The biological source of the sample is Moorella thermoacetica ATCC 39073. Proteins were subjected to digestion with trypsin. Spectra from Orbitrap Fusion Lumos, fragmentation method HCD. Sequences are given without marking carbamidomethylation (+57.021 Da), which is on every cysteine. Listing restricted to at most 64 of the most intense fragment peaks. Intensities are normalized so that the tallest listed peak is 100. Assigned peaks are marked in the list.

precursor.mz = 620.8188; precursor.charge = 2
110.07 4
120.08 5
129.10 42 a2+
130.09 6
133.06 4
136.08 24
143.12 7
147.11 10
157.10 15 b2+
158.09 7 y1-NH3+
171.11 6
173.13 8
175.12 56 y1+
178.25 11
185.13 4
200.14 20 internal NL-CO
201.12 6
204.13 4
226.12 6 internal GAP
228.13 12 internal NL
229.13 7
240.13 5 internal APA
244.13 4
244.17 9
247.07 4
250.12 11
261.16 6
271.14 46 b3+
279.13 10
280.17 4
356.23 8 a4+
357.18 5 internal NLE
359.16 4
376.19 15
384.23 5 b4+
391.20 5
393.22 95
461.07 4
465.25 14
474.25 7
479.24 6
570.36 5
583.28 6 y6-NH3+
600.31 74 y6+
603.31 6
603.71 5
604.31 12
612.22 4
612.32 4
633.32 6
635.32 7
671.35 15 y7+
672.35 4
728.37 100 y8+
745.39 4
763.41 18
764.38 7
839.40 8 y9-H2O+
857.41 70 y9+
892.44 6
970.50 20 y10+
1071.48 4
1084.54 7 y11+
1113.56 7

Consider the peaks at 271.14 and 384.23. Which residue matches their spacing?
Here the gap is 113.09, a match for leucine or isoleucine (L/I) with its residue mass of 113.08.

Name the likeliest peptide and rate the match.
GVNLEGAPAAADR
Conf.: 99%
Next best: nothing close